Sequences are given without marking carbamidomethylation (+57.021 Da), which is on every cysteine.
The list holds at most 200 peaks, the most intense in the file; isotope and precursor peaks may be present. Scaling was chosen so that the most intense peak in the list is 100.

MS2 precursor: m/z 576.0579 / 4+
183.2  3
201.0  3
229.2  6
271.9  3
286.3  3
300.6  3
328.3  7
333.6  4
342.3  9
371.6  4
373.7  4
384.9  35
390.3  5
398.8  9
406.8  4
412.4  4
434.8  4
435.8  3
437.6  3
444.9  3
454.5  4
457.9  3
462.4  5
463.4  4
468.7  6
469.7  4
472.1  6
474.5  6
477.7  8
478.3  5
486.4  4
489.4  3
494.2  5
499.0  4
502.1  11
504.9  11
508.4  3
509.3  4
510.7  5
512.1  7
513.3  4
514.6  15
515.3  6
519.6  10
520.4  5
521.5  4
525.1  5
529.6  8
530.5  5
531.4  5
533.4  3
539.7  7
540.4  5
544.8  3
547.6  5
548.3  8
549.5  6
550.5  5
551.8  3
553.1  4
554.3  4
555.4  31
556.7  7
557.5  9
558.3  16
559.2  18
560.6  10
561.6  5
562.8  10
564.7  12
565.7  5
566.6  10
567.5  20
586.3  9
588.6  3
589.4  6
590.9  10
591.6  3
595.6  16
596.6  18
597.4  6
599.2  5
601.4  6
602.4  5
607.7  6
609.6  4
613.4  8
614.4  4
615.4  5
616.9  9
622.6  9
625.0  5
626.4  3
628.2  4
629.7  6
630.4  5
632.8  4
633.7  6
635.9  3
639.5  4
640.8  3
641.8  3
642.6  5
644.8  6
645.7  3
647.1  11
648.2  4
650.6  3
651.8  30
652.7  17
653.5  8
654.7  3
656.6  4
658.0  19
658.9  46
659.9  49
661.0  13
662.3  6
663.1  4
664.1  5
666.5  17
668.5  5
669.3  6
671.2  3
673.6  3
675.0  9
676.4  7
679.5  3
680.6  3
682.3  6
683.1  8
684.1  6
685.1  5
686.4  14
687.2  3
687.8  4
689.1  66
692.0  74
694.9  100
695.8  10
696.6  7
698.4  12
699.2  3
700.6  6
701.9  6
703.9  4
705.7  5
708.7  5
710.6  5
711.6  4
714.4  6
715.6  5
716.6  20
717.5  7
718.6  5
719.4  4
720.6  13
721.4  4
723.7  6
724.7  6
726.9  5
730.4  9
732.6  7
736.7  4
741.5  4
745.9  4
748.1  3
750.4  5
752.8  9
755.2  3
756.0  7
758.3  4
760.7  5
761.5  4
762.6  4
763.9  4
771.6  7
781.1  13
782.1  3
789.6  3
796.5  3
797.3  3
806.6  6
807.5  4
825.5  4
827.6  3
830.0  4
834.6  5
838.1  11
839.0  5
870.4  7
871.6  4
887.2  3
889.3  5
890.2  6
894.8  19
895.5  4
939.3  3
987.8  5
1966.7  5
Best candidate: LDVWLNELETFSTKHDLIK
Certainty: almost certain
Calculated mass: 2300.2052 Da
Intensity explained: 20%
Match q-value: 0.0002
Precursor neutral mass: 2300.202 Da
Order taken from the database: T10-K19
Peak annotations: y10 2+ 595.6, y11 2+ 659.9, y12 2+ 716.6, y13 2+ 781.1, y14 2+ 838.1, y14 3+ 559.2, y15 2+ 894.8, y15 3+ 596.6, y16 3+ 658.9, y17 3+ 692.0, y18 3+ 730.4, b2 229.2, b3 328.3, b6 741.5, b7 870.4, y10-H2O 2+ 586.3, b7 isotope 871.6

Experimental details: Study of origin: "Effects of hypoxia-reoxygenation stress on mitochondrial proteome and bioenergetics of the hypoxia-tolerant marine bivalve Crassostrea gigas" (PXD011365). Sample species: Magallana gigas. Recorded for this sample: material: gill mitochondria; extract: phosphoprotein-enriched mitochondrial proteins. The digestion used trypsin. Fragment tolerance: 0.5 m/z.